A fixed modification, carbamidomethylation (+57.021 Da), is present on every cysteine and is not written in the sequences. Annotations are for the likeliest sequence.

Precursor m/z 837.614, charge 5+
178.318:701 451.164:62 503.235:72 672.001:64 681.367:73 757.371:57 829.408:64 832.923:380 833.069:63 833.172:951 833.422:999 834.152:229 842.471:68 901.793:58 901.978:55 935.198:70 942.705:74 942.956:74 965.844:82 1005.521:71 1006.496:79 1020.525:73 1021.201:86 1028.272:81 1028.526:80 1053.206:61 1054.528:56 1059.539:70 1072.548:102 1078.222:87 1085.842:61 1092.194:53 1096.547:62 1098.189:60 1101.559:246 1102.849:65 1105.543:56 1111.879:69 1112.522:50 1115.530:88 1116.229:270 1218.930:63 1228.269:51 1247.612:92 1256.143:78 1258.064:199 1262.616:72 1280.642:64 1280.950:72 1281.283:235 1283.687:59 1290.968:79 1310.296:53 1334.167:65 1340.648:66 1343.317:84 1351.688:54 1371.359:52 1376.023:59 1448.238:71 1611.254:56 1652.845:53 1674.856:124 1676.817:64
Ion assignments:
c36^3+ isotope	1281.283
c4	503.235
c36^3+	1280.950
y8	842.471
c34^3+	1218.930
b30^3+	1085.842
z17^2+	901.978
z35^3+	1228.269
Shortlist:
1. YHQGFSSNVMTTGGEVHLAMAFNPSHLEIVSPVVEGSVR (tentative)
Neutral mass: 4183.034 Da

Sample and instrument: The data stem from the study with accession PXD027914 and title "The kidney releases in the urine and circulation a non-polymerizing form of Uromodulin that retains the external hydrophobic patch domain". For digestion, trypsin was used. Fragmentation | EThcD.